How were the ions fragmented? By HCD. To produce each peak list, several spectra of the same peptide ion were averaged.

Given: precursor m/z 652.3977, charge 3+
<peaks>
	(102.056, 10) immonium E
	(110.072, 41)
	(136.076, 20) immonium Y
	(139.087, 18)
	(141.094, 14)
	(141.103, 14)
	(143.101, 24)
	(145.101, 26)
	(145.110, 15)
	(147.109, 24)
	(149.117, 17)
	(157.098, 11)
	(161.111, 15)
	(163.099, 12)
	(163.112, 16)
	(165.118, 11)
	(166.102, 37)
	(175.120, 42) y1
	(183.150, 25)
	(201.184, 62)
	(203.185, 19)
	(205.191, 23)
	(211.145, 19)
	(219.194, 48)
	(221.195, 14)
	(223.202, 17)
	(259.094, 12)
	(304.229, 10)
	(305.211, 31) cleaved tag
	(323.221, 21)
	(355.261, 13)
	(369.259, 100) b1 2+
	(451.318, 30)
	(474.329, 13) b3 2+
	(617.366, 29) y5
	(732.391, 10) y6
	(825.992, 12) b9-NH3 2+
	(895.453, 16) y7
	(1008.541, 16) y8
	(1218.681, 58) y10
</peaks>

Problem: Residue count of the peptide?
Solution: A total of 11 residues.

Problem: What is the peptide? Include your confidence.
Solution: [+304.2054]-K[+304.2054]PIIYDVETLR, 99%

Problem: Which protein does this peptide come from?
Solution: Acyl-CoA thioesterase 2 (tesB, P0AGG2), residues 72 to 82.

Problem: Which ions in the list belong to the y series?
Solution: y1, y5, y6, y7, y8 and y10.